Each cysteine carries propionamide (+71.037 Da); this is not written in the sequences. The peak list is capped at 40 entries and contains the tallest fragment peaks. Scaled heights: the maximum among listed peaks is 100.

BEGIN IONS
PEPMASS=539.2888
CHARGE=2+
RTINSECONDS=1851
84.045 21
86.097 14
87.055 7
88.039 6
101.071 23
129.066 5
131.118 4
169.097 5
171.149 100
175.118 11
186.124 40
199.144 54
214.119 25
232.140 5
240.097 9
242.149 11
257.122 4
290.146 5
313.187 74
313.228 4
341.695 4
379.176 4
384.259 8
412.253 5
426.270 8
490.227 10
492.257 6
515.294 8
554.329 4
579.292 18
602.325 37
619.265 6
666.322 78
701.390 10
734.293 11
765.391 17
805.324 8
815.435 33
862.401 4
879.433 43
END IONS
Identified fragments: 86.097 = immonium L/I, 87.055 = immonium N, 171.149 = a2, 175.118 = y1, 186.124 = internal VN-CO, 199.144 = b2, 214.119 = internal VN, 232.140 = y2, 290.146 = y5^2, 313.187 = b3, 379.176 = y3, 384.259 = a4, 412.253 = b4, 492.257 = y4, 515.294 = y5-CH4SO, 579.292 = y5, 602.325 = y6-CH4SO, 666.322 = y6, 701.390 = y7-CH4SO, 765.391 = y7, 815.435 = y8-CH4SO, 862.401 = y8-NH3, 879.433 = y8
Potential peptides:
- VVNVSSIM[+15.9949]GR [confident]
Modified residues: oxidation on M8
Calculated monoisotopic mass: 1076.5648 Da
Mass error: -1.7 ppm
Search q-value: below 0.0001
Protein match: Retinol dehydrogenase 16 (all-trans) (RDH16, A0A3Q1N166)
Species: Bos taurus
Neutral mass: 1076.563 Da
Probably co-isolated: IQALQQQADEAEDR (3+), giving 242.149 = b2, 426.270 = b4, 490.227 = y4, 554.329 = b5, 619.265 = y5, 734.293 = y6, 805.324 = y7

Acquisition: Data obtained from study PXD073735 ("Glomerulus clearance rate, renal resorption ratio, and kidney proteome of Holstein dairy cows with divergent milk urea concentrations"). The sample comes from Bos taurus. The protease here was trypsin. Acquisition instrument: Q Exactive HF.